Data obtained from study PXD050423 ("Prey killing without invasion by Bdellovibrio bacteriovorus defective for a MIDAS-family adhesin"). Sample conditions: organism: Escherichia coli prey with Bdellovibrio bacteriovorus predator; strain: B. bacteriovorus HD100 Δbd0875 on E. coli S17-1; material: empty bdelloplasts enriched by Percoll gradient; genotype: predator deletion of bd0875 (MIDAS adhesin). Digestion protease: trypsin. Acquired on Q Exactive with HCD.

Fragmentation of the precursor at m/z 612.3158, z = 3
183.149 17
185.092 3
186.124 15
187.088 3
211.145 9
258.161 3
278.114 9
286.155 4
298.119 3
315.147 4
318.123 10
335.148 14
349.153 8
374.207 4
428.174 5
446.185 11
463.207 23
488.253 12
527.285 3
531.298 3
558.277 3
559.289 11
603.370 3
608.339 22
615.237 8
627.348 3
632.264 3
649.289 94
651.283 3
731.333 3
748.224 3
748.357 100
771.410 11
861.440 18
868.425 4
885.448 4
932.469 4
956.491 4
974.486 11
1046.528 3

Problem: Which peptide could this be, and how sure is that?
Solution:
  ETGKPIYNAIVWQC[Carbamidomethyl]R, probability 0.99

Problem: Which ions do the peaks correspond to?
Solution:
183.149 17 PI-CO internal
185.092 3 ?
186.124 15 GK internal
187.088 3 ?
211.145 9 PI internal
258.161 3 VW-CO internal
278.114 9 YN internal
286.155 4 VW internal
298.119 3 ?
315.147 4 WQ internal
318.123 10 y_2-NH3
335.148 14 y_2
349.153 8 YNA internal
374.207 4 PIY internal
428.174 5 ?
446.185 11 y_3-NH3
463.207 23 y_3
488.253 12 PIYN internal
527.285 3 ?
531.298 3 ?
558.277 3 ?
559.289 11 PIYNA internal
603.370 3 ?
608.339 22 b_6-H2O
615.237 8 ?
627.348 3 ?
632.264 3 y_4-NH3
649.289 94 y_4
651.283 3 ?
731.333 3 y_5-NH3
748.224 3 ?
748.357 100 y_5
771.410 11 b_7-H2O
861.440 18 y_6
868.425 4 ?
885.448 4 b_8-H2O
932.469 4 y_7
956.491 4 b_9-H2O
974.486 11 b_9
1046.528 3 y_8